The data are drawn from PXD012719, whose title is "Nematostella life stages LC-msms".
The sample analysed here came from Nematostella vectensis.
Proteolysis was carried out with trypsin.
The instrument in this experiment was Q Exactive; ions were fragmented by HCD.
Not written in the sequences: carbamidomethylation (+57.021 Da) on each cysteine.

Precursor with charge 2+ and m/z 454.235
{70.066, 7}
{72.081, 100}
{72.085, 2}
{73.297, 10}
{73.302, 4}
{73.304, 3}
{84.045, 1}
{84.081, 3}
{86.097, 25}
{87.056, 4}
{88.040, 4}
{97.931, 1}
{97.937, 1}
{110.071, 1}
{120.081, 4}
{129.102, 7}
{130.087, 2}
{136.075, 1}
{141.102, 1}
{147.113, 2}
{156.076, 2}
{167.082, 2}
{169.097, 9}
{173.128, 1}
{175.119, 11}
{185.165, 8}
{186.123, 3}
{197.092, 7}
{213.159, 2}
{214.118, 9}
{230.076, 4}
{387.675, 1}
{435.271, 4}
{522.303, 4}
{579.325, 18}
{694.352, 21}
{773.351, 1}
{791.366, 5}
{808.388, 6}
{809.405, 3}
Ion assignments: 175.119 y1 +R; 435.271 y3 +FL; 522.303 y4 +S; 579.325 y5 +G; 694.352 y6 +D; 808.388 y7 +N; 214.118 b2 +VN; 791.366 y7-NH3; 197.092 b2-NH3; 186.123 a2; 230.076 internal ND; 72.081 immonium V; 86.097 immonium L/I; 87.056 immonium N; 88.040 immonium D; 120.081 immonium F
Match: VNDGSFLR (99%)
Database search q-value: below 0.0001